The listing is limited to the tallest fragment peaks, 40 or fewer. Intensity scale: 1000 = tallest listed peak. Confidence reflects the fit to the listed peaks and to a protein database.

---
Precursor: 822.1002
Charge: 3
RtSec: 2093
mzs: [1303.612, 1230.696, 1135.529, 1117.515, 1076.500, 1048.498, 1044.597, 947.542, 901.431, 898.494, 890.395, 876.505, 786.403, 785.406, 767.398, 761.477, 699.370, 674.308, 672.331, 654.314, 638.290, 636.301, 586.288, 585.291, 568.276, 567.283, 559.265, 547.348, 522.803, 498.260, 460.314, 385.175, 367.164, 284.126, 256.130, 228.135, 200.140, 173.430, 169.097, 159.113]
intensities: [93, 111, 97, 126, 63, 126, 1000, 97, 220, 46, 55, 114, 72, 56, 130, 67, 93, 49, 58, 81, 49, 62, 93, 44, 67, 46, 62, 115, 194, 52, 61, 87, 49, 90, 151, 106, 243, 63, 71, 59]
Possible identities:
1. NIDKDISDFSVSVPADTISSIIK [very high, 99%]
PTMs: none
Formula: C108H178N26O39
Monoisotopic mass: 2463.2745 Da
Error: +1.8 ppm
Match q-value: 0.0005
From protein: DNA polymerase III, beta subunit (dnaN, D5RFT5)
Species: Fusobacterium nucleatum
Observed mass: 2463.279 Da
Order taken from the database: N1-I2, D3-D5, S12-V13, T17-I18, S20-K23
Fragment matches: 169.10 (int(PA)), 200.14 (a2), 228.14 (b2), 284.13 (int(PAD)), 385.18 (int(PADT)), 460.31 (y4), 498.26 (int(PADTI)), 522.80 (y10++), 547.35 (y5), 559.27 (b10-H2O++), 568.28 (b10++), 585.29 (int(PADTIS)), 586.29 (b5), 699.37 (b6), 761.48 (y7), 786.40 (b7), 876.51 (y8), 901.43 (b8), 947.54 (y9), 1044.60 (y10), 1048.50 (b9), 1117.52 (b10-H2O), 1135.53 (b10), 1230.70 (y12), 1303.61 (b12-H2O)

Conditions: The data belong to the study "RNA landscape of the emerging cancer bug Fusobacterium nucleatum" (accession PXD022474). Taxon: Fusobacterium nucleatum subsp. nucleatum ATCC 23726. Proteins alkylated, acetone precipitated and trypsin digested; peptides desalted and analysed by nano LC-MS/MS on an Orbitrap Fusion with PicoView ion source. The sample: strain: ATCC 23726. Digestion enzyme: trypsin. Instrument and fragmentation method: Orbitrap Fusion, HCD.